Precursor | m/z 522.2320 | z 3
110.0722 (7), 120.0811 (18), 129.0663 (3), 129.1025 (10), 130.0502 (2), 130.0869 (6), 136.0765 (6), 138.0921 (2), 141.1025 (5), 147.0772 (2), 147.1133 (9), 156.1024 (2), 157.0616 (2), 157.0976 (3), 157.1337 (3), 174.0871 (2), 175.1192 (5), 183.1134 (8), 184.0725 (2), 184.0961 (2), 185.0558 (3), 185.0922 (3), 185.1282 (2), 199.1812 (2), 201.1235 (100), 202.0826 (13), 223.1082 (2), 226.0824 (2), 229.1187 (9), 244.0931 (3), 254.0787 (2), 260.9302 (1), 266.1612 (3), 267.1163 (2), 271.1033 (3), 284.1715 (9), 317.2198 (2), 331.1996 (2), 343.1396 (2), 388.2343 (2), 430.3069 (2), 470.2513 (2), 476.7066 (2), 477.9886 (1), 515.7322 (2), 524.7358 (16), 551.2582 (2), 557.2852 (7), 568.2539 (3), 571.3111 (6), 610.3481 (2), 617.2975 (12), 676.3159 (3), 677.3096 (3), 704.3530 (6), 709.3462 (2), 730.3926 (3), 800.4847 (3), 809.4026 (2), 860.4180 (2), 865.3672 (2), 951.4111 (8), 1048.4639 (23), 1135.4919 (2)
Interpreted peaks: y1 = 147.1133, y2 = 284.1715, y3 = 470.2513, y4 = 557.2852, y5 = 704.3530, y7 = 951.4111, y8 = 1048.4639, y8^2 = 524.7358, y9 = 1135.4919, y9^2 = 568.2539, b2 = 229.1187, y1-H2O = 129.1025, y1-NH3 = 130.0869, y2-H2O = 266.1612, y8-H2O^2 = 515.7322, a2 = 201.1235, internal SP-CO = 157.0976, internal NS-CO = 174.0871, internal NS-H2O = 184.0725, internal SP = 185.0922, internal NS = 202.0826, imm(H) = 110.0722, imm(F) = 120.0811
Interpretation: DLNSSPSC(+57.02)FSWHK, probability 99%
Modifications: carbamidomethylation on C8; Elemental formula: C68H97N19O22S; Cleavages seen: 9 of 12; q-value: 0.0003; Protein's organism: Helicobacter pylori; Precursor neutral mass: 1563.674 Da

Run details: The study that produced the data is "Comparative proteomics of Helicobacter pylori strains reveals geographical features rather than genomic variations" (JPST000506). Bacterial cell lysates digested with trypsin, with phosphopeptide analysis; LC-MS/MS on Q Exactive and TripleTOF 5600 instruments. Recorded for this sample: organism: Helicobacter pylori. The proteins underwent trypsin digestion.